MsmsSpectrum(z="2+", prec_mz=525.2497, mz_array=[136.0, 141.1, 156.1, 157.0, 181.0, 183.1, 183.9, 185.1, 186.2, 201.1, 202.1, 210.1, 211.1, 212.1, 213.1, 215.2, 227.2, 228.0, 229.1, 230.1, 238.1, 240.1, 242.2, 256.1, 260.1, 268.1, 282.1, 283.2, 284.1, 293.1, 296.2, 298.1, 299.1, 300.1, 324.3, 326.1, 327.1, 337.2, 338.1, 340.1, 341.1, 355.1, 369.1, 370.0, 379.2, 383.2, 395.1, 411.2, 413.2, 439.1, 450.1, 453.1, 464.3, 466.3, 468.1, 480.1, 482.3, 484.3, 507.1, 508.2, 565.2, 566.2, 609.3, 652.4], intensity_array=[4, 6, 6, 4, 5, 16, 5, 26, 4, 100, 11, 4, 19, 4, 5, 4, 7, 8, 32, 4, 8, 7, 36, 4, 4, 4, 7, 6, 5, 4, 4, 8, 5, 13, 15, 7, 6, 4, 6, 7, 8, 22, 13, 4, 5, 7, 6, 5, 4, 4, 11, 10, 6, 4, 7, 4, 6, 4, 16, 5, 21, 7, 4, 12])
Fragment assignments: 340.1 -> y3+; 453.1 -> y4+; 229.1 -> b2+; 300.1 -> b3+; 484.3 -> b5+; 185.1 -> y2-H3PO4+; 242.2 -> y3-H3PO4+; 355.1 -> y4-H3PO4+; 468.1 -> y5-H3PO4+; 565.2 -> y6-H3PO4+; 652.4 -> y7-H3PO4+; 211.1 -> b2-H2O+; 282.1 -> b3-H2O+; 369.1 -> b4-H2O+; 466.3 -> b5-H2O+; 201.1 -> a2+; 370.0 -> b4-H2O+ 13C
Rank 1: DLASPLLGS(ph)P
Probability: 99%
Close rivals: none found
Mods: phosphorylation on S9; Formula: C43H73N10O18P; Theoretical neutral mass: 1048.4842 Da; Mass error: +0.6 ppm; Matched intensity: 53%; Backbone bonds with an ion: 5 of 9; Protein: G2/mitotic-specific cyclin-B2 (Ccnb2, P30276); Residues the ladder does not order: D1-L2, S4-P5, G8-P10

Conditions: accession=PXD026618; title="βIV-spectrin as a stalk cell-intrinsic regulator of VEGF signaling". Sample from Mus musculus. What were the spectra measured on? Orbitrap Fusion Lumos. Fragment tolerance: 0.5 m/z.